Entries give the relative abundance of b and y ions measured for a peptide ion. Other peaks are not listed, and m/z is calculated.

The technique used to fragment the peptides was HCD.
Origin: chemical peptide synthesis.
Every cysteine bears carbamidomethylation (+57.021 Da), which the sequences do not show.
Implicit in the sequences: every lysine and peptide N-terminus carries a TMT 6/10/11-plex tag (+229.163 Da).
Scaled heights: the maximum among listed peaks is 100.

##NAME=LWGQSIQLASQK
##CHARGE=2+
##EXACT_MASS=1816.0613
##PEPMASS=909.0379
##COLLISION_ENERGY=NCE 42
m/z (Th) | abundance | assignment
376.276 | 100 | y1
343.254 | 93 | b1
801.446 | 35 | b5
591.366 | 34 | y3
714.414 | 34 | b4
529.334 | 24 | b2
586.355 | 23 | b3
662.403 | 22 | y4
504.334 | 21 | y2
914.530 | 15 | b6
1042.588 | 14 | b7
775.488 | 11 | y5
903.546 | 11 | y6

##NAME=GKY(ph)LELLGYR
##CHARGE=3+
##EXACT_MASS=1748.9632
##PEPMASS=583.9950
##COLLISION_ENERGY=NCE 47
m/z (Th) | abundance | assignment
175.119 | 100 | y1
565.307 | 69 | b5^2
621.372 | 32 | y5
508.288 | 25 | y4
395.204 | 24 | y3
621.849 | 18 | b6^2
500.785 | 16 | b4^2
732.397 | 13 | y9^2
750.414 | 12 | y6
287.192 | 11 | b1
322.728 | 10 | b2^2
338.182 | 10 | y2
1355.774 | 10 | b7
444.243 | 9 | b3^2
863.499 | 8 | y7

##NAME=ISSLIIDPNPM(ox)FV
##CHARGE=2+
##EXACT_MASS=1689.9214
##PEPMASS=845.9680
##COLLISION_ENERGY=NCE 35
m/z (Th) | abundance | assignment
971.597 | 100 | b7
743.486 | 80 | b5
630.402 | 65 | b4
509.243 | 51 | y4
856.570 | 36 | b6
1182.693 | 28 | b9
517.318 | 18 | b3
343.254 | 15 | b1
265.155 | 8 | y2
412.190 | 8 | y3
430.286 | 8 | b2
720.339 | 3 | y6
1068.650 | 2 | b8
623.286 | 1 | y5

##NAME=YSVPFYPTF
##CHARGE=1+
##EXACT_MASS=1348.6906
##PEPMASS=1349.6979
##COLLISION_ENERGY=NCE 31
m/z (Th) | abundance | assignment
579.334 | 100 | b3
480.266 | 67 | b2
823.455 | 52 | b5
986.518 | 44 | b6
364.187 | 21 | y3
393.234 | 14 | b1
527.250 | 10 | y4
771.371 | 9 | y6
676.387 | 7 | b4
267.134 | 4 | y2

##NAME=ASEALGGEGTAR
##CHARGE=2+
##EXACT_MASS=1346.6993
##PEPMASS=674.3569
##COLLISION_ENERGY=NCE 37
m/z (Th) | abundance | assignment
175.119 | 100 | y1
404.225 | 85 | y4
588.319 | 82 | b4
1047.506 | 74 | y11
517.282 | 67 | b3
701.403 | 67 | b5
831.432 | 57 | y9
301.207 | 54 | b1
944.489 | 53 | b8
760.395 | 44 | y8
815.446 | 43 | b7
647.311 | 38 | y7
758.425 | 38 | b6
1001.510 | 27 | b9
388.239 | 26 | b2
960.474 | 23 | y10
1102.558 | 18 | b10
590.289 | 11 | y6
246.156 | 10 | y2
533.268 | 5 | y5
347.204 | 3 | y3

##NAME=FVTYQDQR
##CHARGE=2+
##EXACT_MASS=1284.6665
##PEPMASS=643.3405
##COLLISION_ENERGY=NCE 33
m/z (Th) | abundance | assignment
303.178 | 100 | y2
983.504 | 30 | b6
377.239 | 13 | b1
476.307 | 10 | b2
577.355 | 9 | b3
175.119 | 8 | y1
740.418 | 5 | b4
868.477 | 4 | b5
909.442 | 4 | y7
810.374 | 3 | y6
1111.562 | 2 | b7
709.326 | 1 | y5

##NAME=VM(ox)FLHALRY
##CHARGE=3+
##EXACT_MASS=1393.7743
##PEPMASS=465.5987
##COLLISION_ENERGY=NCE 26
m/z (Th) | abundance | assignment
659.362 | 100 | y5
522.303 | 97 | y4
623.342 | 71 | b3
330.185 | 54 | y5^2
476.274 | 38 | b2
736.427 | 35 | b4
437.246 | 25 | b5^2
451.266 | 23 | y3
472.765 | 8 | b6^2
329.239 | 7 | b1
460.261 | 7 | y7^2
772.446 | 6 | y6
386.727 | 5 | y6^2
182.081 | 2 | y1
338.182 | 2 | y2
529.307 | 2 | b7^2
533.779 | 2 | y8^2
919.515 | 2 | y7

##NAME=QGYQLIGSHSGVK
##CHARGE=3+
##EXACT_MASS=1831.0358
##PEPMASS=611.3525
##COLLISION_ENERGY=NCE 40
m/z (Th) | abundance | assignment
706.372 | 100 | b4
619.398 | 82 | y4
376.276 | 71 | y1
578.314 | 51 | b3
819.456 | 47 | b5
532.366 | 46 | y3
415.250 | 30 | b2
358.229 | 18 | b1
475.344 | 13 | y2
932.540 | 13 | b6
756.457 | 12 | y5
900.510 | 12 | y7
989.562 | 11 | b7
1076.594 | 9 | b8
378.732 | 7 | y5^2
843.489 | 4 | y6

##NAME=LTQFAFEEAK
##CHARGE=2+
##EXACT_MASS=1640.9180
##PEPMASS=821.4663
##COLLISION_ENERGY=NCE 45
m/z (Th) | abundance | assignment
343.254 | 100 | b1
572.361 | 56 | b3
444.302 | 53 | b2
376.276 | 46 | y1
447.313 | 36 | y2
719.429 | 31 | b4
790.466 | 21 | b5
576.355 | 14 | y3
705.398 | 8 | y4
852.466 | 7 | y5
937.534 | 6 | b6
923.504 | 5 | y6
1066.577 | 3 | b7
1070.572 | 2 | y7

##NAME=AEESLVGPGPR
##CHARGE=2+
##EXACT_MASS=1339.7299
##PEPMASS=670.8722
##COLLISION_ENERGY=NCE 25
m/z (Th) | abundance | assignment
430.250 | 100 | b2
301.207 | 95 | b1
559.292 | 95 | b3
483.267 | 67 | y5
646.325 | 59 | b4
175.119 | 56 | y1
426.246 | 42 | y4
582.336 | 33 | y6
272.172 | 21 | y2
329.193 | 9 | y3

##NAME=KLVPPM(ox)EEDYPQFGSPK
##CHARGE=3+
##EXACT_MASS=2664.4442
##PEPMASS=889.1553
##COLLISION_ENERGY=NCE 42
m/z (Th) | abundance | assignment
473.328 | 100 | y2
587.428 | 79 | b1
700.512 | 73 | b2
799.581 | 67 | b3
400.294 | 66 | b3^2
350.760 | 44 | b2^2
617.382 | 37 | y4
764.450 | 32 | y5
376.276 | 27 | y1
294.218 | 22 | b1^2
989.562 | 17 | y7
560.361 | 14 | y3
448.820 | 6 | b4^2
757.420 | 4 | b9^2
892.509 | 4 | y6
237.168 | 2 | y2^2
570.864 | 2 | b6^2
1152.625 | 2 | y8
635.386 | 1 | b7^2

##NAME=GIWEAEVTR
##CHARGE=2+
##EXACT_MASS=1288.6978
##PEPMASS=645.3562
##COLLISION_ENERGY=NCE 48
m/z (Th) | abundance | assignment
175.119 | 100 | y1
287.192 | 91 | b1
400.276 | 67 | b2
715.398 | 54 | b4
586.355 | 34 | b3
375.235 | 28 | y3
786.435 | 19 | b5
276.167 | 17 | y2
575.315 | 17 | y5
915.477 | 8 | b6
704.357 | 4 | y6
504.278 | 3 | y4
890.437 | 3 | y7